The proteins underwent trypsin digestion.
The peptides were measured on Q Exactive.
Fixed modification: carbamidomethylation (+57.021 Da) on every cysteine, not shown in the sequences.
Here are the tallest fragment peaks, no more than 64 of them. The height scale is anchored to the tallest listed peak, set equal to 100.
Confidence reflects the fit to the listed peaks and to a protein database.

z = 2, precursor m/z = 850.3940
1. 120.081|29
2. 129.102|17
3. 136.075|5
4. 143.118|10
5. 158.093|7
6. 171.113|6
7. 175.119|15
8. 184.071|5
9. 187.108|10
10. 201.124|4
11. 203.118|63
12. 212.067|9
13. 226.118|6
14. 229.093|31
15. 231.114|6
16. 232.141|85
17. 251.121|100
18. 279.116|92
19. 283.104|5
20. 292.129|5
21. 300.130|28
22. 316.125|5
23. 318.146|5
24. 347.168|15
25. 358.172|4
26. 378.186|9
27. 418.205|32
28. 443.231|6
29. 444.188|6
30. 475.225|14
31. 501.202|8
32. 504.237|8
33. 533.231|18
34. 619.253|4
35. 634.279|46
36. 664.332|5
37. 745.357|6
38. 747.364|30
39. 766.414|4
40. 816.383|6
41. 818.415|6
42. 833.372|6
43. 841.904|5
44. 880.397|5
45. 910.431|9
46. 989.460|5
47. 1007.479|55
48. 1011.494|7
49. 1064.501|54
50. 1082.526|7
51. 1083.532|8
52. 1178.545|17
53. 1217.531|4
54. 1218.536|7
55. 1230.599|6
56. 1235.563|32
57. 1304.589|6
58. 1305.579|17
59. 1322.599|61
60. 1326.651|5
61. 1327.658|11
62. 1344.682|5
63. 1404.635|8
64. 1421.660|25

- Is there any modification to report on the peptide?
  No.

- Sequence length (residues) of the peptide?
  Its length is 16 residues.

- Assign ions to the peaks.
  175.119,y1
232.141,y2
347.168,y3
418.205,y4
533.231,y5
634.279,y6
747.364,y7
910.431,y8
1007.479,y9
1064.501,y10
1178.545,y11
1235.563,y12
1322.599,y13
1421.660,y14
279.116,b2
378.186,b3
158.093,y1-NH3
989.460,y9-H2O
1218.536,y12-NH3
1304.589,y13-H2O
1305.579,y13-NH3
1404.635,y14-NH3
619.253,b6-NH3
251.121,a2
187.108,int(VS)
229.093,int(GNG)
231.114,int(MV)
316.125,int(SGNG)
318.146,int(MVS)
358.172,int(VSGN)
120.081,immonium F
136.075,immonium Y

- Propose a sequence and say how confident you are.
  FMVSGNGPYLTDADGR (0.99)

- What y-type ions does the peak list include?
  y1, y2, y3, y4, y5, y6, y7, y8, y9, y10, y11, y12, y13 and y14.

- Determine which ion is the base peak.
  The signal at m/z 251.121 corresponds to a2, namely the first 2 residues (FM), charge 1+, minus CO.

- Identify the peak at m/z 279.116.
  m/z 279.116, ion b2, the first 2 residues (FM), charge 1+.